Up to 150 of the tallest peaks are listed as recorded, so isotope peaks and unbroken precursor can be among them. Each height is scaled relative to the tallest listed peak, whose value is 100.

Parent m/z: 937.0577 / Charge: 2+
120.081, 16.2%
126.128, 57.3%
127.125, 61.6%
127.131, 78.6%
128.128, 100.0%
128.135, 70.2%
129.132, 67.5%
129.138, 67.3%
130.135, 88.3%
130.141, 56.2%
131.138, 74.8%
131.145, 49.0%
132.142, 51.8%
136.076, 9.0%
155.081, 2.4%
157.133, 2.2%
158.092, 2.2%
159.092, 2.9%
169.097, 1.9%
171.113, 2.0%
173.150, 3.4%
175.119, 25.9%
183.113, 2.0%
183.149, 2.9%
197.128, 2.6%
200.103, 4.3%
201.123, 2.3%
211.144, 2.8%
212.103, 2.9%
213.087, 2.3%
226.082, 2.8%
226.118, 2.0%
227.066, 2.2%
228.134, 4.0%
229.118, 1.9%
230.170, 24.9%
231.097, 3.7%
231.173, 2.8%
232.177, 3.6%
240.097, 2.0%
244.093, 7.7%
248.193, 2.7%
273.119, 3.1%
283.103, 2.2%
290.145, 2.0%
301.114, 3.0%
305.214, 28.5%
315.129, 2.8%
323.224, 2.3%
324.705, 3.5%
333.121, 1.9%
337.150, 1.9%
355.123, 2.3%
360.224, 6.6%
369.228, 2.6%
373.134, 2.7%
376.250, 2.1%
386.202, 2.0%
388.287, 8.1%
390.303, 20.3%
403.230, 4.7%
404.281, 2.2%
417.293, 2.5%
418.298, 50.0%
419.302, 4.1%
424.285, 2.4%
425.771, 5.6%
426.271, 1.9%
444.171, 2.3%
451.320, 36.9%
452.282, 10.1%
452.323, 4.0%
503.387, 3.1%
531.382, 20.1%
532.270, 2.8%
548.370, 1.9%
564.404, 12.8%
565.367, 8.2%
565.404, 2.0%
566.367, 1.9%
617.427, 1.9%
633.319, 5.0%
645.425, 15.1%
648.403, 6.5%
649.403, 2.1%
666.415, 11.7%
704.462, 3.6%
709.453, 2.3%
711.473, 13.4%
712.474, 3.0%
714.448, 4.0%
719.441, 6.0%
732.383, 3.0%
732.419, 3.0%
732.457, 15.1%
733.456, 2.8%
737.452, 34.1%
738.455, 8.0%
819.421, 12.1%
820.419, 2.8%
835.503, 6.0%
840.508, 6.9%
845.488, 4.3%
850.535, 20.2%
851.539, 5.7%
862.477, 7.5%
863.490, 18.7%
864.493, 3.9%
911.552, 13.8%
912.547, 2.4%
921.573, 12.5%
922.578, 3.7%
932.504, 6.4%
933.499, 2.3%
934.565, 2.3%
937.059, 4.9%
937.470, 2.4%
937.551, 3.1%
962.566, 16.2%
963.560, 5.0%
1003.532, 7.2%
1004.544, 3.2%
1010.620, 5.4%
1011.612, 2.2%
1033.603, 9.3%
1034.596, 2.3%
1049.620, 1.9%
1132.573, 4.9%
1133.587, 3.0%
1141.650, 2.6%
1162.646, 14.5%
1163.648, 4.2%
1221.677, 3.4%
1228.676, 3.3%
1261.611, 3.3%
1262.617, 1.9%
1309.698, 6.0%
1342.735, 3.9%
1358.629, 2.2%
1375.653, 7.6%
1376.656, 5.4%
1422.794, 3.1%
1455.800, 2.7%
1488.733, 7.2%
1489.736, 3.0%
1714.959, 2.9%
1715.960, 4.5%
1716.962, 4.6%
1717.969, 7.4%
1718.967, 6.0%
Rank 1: [TMTpro]-LINSMVAEFLK[TMTpro] (99%)
Modified residues: a TMTpro tag on the N-terminus and a TMTpro tag on K11
Molecular formula: C74[13C]14H147N15[15N]4O22S
Mass error: -1.7 ppm
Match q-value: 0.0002
Neutral mass: 1872.101 Da
Peak assignments:
120.081,imm(F)
126.128,reporter
127.125,reporter
127.131,reporter
128.128,reporter
128.135,reporter
129.132,reporter
129.138,reporter
130.135,reporter
130.141,reporter
131.138,reporter
131.145,reporter
132.142,reporter
171.113,int(VA)
228.134,int(IN)
305.214,cleaved tag
333.121,int(NSM)
390.303,a1
418.298,b1
419.302,b1 iso1
451.320,y1
452.323,y1 iso1
503.387,a2
531.382,b2
564.404,y2
565.404,y2 iso1
617.427,a3
645.425,b3
704.462,a4
711.473,y3
712.474,y3 iso1
714.448,b4-H2O
732.457,b4
733.456,b4 iso1
835.503,a5
840.508,y4
845.488,b5-H2O
863.490,b5
864.493,b5 iso1
911.552,y5
912.547,y5 iso1
934.565,a6
937.059,precursor++
962.566,b6
1010.620,y6
1033.603,b7
1141.650,y7
1162.646,b8
1163.648,b8 iso1
1342.735,y9
1422.794,b10

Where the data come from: This sample is of Mus musculus origin. Sample conditions: strain: C57BL/6J; material: embryonic heart ventricle; time: embryonic day 15.5; multiplexed genotypes: wild type and homozygous Actn2 p.Met228Thr (6 each). Digestion of the proteins employed trypsin. For these measurements the instrument was Q Exactive HF.